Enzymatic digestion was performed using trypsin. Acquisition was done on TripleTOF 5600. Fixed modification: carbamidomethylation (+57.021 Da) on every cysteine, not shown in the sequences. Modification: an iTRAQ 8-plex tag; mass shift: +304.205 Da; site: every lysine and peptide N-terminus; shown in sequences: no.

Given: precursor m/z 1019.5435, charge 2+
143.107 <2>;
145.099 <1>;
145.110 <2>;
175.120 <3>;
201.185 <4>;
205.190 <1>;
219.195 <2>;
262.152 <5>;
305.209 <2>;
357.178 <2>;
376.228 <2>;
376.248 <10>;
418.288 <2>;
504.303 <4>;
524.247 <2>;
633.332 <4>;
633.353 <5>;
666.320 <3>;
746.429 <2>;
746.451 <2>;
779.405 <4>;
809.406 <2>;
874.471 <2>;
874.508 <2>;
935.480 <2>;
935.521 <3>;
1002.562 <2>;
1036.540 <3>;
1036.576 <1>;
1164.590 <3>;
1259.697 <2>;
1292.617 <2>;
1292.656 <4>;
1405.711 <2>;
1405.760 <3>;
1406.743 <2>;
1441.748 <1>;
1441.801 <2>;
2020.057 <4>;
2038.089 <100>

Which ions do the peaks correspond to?
y1	175.120
y2	262.152
y6	666.320
y7	779.405
y9	935.480
y10	1036.540
y11	1164.590
y12	1292.656
y13	1405.760
b1	376.248
b2	504.303
b3	633.353
b4	746.429
b5	874.508
b6	1002.562
b9	1259.697
precursor	2038.089

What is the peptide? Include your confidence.
* AQELQQTGVLGAFESR: 99%